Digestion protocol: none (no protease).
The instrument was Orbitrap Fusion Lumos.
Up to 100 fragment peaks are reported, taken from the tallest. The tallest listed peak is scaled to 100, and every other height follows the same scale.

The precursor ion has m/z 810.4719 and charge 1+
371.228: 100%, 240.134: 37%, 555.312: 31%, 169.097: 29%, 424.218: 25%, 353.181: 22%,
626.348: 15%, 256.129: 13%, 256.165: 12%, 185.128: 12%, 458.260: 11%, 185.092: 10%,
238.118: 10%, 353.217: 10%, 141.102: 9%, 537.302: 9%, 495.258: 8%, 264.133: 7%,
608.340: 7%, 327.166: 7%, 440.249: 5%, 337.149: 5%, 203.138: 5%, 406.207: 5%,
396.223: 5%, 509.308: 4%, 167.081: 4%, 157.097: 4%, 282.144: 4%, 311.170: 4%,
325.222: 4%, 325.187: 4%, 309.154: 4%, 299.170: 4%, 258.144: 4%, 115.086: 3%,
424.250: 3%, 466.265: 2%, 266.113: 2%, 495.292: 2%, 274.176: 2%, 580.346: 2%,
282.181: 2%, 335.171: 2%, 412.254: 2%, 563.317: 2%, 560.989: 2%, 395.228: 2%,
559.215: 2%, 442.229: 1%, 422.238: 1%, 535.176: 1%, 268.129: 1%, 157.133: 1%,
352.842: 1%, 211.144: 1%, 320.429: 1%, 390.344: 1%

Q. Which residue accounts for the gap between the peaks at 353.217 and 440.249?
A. The residue matching the gap of 87.032 is serine (S), residue mass 87.032.

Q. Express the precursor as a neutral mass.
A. A neutral mass of 809.465 Da follows from (m/z − 1.00728) × 1.

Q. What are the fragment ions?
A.
y2 203.14
y3 274.18
y4 371.23
y5 458.26
b2 169.10
b3 240.13
b4 353.22
b5 440.25
b6 537.30
b7 608.34
y2-H2O 185.13
y3-H2O 256.17
b5-H2O 422.24
a2 141.10
a4 325.22
a5 412.25
a6 509.31
a7 580.35
internal SP-CO 157.10
internal SP-H2O 167.08
internal SP 185.09
internal SPA-H2O 238.12
internal SPA 256.13
internal SPAA 327.17

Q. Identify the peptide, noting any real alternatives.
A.
#1 PAALSPAAL: very high, 99%

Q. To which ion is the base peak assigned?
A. mz=371.228; ion=y4; description=the last 4 residues (PAAL), charge 1+

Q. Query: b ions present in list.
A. b2, b3, b4, b5, b6 and b7.